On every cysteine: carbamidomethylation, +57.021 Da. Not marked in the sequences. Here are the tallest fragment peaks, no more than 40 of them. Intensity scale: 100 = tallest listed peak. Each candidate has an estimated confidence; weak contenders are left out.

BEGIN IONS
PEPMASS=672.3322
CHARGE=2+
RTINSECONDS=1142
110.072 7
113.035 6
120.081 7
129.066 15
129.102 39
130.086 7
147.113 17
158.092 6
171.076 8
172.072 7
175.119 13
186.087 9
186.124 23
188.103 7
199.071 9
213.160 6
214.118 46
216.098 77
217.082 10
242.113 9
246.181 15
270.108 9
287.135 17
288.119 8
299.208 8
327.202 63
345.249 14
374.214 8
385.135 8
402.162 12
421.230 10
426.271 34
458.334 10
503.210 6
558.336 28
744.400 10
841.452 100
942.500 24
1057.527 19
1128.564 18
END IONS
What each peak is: y1 +R = 175.119, y3 +QA = 374.214, y5 +AI = 558.336, y7 +AD = 744.400, y8 +P = 841.452, y8²⁺ = 421.230, y9 +T = 942.500, y10 +D = 1057.527, y11 +A = 1128.564, b2 +TN = 216.098, b3 +A = 287.135, b4 +D = 402.162, b5 +T = 503.210, y1-NH3 = 158.092, b2-NH3 = 199.071, b3-NH3 = 270.108, b4-NH3 = 385.135, a2 = 188.103, int. NA = 186.087, int. DT = 217.082, int. ADT = 288.119
Call: TNADTPADAIQAR
How sure: high
Alternatives: none found
PTMs: none | Chemical formula: C54H90N18O22 | Matched intensity: 54% | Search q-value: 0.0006 | Source protein: Pyruvate, phosphate dikinase (Cthe_1308, A3DF11) | Protein positions: 539-551 | Neutral mass: 1342.650 Da | Order not fixed by the main ion series: T1-N2, A7-D8, A9-I10, Q11-A12

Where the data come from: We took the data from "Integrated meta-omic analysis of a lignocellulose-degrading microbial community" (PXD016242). Proteins were digested with trypsin. How were the spectra acquired? On Q Exactive, using HCD.